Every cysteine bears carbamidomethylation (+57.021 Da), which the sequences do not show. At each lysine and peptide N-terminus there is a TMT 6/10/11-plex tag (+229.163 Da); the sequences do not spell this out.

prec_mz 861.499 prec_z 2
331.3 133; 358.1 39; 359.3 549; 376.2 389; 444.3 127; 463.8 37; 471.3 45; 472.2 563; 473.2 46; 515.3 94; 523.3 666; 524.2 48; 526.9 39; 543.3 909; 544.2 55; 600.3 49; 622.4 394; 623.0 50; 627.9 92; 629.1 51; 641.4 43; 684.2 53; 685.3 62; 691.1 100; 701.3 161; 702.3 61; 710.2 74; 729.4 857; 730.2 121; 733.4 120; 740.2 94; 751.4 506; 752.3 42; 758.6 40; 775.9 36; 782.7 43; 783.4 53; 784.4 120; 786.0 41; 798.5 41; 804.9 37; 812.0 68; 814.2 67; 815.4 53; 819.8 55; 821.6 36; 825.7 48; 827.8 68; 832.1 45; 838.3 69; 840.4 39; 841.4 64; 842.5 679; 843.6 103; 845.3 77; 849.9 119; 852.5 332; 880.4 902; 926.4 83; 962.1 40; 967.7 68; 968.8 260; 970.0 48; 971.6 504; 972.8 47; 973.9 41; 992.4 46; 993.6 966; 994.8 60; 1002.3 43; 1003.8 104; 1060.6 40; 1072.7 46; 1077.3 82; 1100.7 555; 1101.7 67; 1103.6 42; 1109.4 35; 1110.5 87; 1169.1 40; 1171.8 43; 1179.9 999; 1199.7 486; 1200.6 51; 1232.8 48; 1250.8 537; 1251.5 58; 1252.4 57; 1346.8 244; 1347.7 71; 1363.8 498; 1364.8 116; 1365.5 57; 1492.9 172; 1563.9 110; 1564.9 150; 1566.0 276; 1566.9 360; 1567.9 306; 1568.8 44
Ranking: {"ELAWIEEVFK": "99%"}
Modified residues: only the fixed ones
Calculated mass: 1720.9806 Da
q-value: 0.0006
Taxon: Paratrimastix pyriformis
Neutral mass: 1720.983 Da
Order not shown by the fragments: none
Marked peaks: 376.2 y1; 523.3 y2; 622.4 y3; 751.4 y4; 880.4 y5; 993.6 y6; 1179.9 y7; 1250.8 y8; 1363.8 y9; 359.3 b1; 472.2 b2; 543.3 b3; 729.4 b4; 842.5 b5; 971.6 b6; 1100.7 b7; 1199.7 b8; 1346.8 b9; 733.4 y4-H2O; 1232.8 y8-H2O; 331.3 a1; 444.3 a2; 515.3 a3; 701.3 a4; 1072.7 a7; 852.5 precursor-H2O(2+); 473.2 b2 iso1; 524.2 y2 iso1; 544.2 b3 iso1; 730.2 b4 iso1; 752.3 y4 iso1; 843.6 b5 iso1; 1101.7 b7 iso1; 1200.6 b8 iso1; 1347.7 b9 iso1; 1364.8 y9 iso1

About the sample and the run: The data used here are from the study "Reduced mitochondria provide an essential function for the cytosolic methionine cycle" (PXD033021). The sample material stems from Paratrimastix pyriformis. Recorded for this sample: material: cells; tmt channels: differential centrifugation subcellular fractions (LOPIT). enzyme=trypsin. The instrument in this experiment was Orbitrap Fusion; ions were fragmented by CID. Fragment masses are of low resolution, good to about 0.5 m/z.